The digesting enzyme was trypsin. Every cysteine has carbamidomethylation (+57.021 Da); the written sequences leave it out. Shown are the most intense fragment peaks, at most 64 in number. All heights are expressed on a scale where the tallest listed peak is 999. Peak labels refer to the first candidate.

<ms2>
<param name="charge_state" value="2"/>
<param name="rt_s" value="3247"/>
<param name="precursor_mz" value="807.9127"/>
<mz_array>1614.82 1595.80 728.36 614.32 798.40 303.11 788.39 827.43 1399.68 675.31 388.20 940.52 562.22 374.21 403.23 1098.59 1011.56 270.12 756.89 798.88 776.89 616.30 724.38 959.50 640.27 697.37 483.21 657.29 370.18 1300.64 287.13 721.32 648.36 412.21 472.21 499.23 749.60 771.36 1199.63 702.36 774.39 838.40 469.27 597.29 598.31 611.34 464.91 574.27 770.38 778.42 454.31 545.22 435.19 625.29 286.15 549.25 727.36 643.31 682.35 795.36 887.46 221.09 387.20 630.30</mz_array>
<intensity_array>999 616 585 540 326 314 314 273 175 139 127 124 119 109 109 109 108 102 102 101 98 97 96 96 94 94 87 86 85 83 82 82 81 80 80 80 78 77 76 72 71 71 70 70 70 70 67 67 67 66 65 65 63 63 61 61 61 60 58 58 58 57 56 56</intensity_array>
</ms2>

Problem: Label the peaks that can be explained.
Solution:
  403.23 y3 +DLR
  614.32 y5 +PN
  728.36 y6 +N
  827.43 y7 +V
  940.52 y8 +I
  1011.56 y9 +A
  1098.59 y10 +S
  1199.63 y11 +T
  675.31 b7
  788.39 b8 +I
  887.46 b9 +V
  499.23 b5-18
  770.38 b8-18
  771.36 b8-17
  1614.82 precursor

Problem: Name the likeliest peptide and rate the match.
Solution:
* MNGLTSAIVNPNDLR - almost certain, 99%

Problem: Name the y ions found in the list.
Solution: y3, y5, y6, y7, y8, y9, y10 and y11.

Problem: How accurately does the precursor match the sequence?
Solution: Theoretical m/z 807.9170; mass error -5.4 ppm.

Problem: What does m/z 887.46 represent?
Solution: m/z 887.46 is labelled b9, which refers to the first 9 residues (MNGLTSAIV), charge 1+.

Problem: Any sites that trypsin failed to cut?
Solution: None.